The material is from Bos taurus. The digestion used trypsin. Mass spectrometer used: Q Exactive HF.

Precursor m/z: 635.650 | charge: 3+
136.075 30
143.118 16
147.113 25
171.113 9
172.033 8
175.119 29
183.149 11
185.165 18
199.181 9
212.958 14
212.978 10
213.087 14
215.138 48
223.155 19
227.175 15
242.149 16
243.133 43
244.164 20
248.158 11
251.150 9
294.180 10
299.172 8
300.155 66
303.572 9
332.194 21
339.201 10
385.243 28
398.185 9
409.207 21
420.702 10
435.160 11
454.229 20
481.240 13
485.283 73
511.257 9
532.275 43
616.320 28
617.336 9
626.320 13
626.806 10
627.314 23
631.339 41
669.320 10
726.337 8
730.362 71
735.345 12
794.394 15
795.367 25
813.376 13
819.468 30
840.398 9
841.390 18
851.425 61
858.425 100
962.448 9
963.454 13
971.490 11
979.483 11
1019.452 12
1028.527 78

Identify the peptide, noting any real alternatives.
{"PIQDSQGSLQGYVAEGGAK": "99%"}

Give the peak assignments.
- Y immonium, 136.075
- y1, 147.113
- a2, 183.149
- int. LQG, 299.172
- int. VAE, 300.155
- y4, 332.194
- b3, 339.201
- b4, 454.229
- y10-H2O^2, 481.240
- y6, 532.275
- y7, 631.339
- b6, 669.320
- b7, 726.337
- y8, 794.394
- b8-H2O, 795.367
- b8, 813.376
- y9, 851.425
- y10-NH3, 962.448
- y10, 979.483

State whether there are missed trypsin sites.
The peptide contains none.

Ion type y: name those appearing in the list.
y1, y4, y6, y7, y8, y9 and y10.